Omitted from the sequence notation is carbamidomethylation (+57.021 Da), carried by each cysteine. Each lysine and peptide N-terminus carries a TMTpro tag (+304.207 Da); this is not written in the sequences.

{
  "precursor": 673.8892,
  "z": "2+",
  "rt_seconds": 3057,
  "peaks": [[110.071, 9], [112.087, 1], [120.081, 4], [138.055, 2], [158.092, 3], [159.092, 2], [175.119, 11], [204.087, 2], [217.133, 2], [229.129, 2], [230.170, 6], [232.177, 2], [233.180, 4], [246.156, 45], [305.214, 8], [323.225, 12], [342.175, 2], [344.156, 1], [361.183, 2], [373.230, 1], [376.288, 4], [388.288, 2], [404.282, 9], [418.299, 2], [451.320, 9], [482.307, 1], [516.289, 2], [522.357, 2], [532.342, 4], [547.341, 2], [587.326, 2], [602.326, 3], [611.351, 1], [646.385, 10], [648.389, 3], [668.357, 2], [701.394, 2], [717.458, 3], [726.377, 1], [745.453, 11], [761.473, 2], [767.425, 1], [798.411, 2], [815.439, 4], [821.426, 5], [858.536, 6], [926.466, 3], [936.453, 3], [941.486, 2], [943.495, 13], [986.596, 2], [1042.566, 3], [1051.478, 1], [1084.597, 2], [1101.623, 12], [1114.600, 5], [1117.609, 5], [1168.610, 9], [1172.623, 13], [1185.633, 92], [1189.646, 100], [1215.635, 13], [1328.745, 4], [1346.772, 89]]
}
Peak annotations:
* 175.12 = y1
* 246.16 = y2
* 361.18 = y3
* 602.33 = y5
* 701.39 = y6
* 815.44 = y7
* 943.50 = y8
* 404.28 = b1
* 532.34 = b2
* 646.39 = b3
* 745.45 = b4
* 858.54 = b5
* 986.60 = b6
* 1101.62 = b7
* 158.09 = y1-NH3
* 229.13 = y2-NH3
* 344.16 = y3-NH3
* 798.41 = y7-NH3
* 926.47 = y8-NH3
* 1084.60 = b7-NH3
* 376.29 = a1
* 717.46 = a4
* 1346.77 = p
* 342.18 = internal QNV
* 112.09 = imm(R-NH3)
* 305.21 = intact tag
Proposed sequence: VQNVLQDAR 0.99
PTMs: only the fixed ones
Error: -0.0 ppm
Share of listed intensity explained: 43%
Source protein: RCG56853, isoform CRA_a (Slc25a53, A6KNU8)
Protein positions: 171-179
Species: Rattus norvegicus
Order taken from the database: none

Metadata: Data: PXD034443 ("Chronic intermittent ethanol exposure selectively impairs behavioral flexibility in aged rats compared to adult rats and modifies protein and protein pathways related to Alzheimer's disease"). Sampled organism(s): Rattus norvegicus. Conditions of this sample: material: hippocampus; time: aged (70 weeks old at start); tmt mix: ethanol gavage and water gavage rats; fraction: 1. The proteins had been digested by trypsin. Spectrometer: Q Exactive HF.